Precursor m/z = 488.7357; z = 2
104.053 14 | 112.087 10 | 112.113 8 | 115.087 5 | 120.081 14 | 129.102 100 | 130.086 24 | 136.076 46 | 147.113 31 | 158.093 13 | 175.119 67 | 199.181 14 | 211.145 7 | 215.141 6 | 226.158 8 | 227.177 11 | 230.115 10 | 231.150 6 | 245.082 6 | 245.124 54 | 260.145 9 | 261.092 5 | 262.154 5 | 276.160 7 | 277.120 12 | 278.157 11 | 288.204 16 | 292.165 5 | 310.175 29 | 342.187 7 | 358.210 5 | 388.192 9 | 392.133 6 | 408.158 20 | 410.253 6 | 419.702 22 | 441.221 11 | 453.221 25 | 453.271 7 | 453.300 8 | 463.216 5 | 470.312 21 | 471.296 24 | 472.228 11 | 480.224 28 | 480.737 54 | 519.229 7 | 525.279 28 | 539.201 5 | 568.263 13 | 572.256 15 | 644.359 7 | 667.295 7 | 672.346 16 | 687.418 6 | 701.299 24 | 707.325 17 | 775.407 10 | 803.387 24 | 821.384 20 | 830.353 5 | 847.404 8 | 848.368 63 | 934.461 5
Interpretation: KFEMMYK (very strong)
Theoretical neutral mass: 975.4558 Da
Explained intensity: 42%
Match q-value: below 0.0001
Protein's organism: Akkermansia muciniphila
Precursor neutral mass: 975.457 Da
Order taken from the database: none
Peaks accounted for: 104.053 = M immonium, 120.081 = F immonium, 129.102 = y1-H2O, 130.086 = y1-NH3, 136.076 = Y immonium, 147.113 = y1, 292.165 = y2-H2O, 310.175 = y2, 388.192 = b3-NH3, 392.133 = int(EMM), 408.158 = int(FEM), 441.221 = y3, 480.224 = precursor-NH3++, 519.229 = b4-NH3, 539.201 = int(FEMM), 572.256 = y4, 667.295 = b5, 701.299 = y5, 830.353 = b6, 848.368 = y6

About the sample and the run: Species sampled: Akkermansia muciniphila ATCC BAA-835. Sample conditions: strain: MucT (ATCC BAA-835); material: cells; medium: basal medium; treatment: vehicle control; time: 21 h. Enzyme: trypsin. Instrument: Orbitrap Exploris 480; fragmentation: HCD.